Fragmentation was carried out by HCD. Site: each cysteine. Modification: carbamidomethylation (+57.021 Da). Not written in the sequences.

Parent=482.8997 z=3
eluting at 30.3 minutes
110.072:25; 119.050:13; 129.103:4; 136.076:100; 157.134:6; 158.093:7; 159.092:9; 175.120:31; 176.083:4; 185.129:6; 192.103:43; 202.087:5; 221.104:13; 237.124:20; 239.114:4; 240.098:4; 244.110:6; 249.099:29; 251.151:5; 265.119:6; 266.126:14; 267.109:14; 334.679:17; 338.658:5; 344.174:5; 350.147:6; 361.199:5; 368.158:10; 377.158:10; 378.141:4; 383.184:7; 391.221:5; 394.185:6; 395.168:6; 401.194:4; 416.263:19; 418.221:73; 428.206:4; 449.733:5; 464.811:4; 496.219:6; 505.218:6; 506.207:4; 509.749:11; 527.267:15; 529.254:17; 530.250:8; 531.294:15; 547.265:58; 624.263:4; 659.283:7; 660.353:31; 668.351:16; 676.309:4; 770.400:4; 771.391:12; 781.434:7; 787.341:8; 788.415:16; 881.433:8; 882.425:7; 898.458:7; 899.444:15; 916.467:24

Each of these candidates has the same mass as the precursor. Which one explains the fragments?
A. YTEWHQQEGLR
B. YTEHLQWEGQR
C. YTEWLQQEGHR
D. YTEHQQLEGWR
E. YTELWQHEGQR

D

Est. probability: 99%
Assignments:
ion	m/z
imm. H	110.072
imm. Y	136.076
y1-NH3	158.093
imm. W	159.092
y1	175.120
a2	237.124
EH-CO internal	239.114
GW internal	244.110
EH-H2O internal	249.099
b2	265.119
HQ internal	266.126
EH internal	267.109
y2-NH3	344.174
TEH-H2O internal	350.147
y2	361.199
TEH internal	368.158
EHQ-H2O internal	377.158
HQQ internal	394.185
EHQ internal	395.168
y3-NH3	401.194
y3	418.221
y7-H2O^2	449.733
TEHQ internal	496.219
y8^2	527.267
y4-H2O	529.254
y4	547.265
b5	659.283
y5	660.353
y6-H2O	770.400
b6	787.341
y6	788.415
y7-H2O	898.458
y7-NH3	899.444
y7	916.467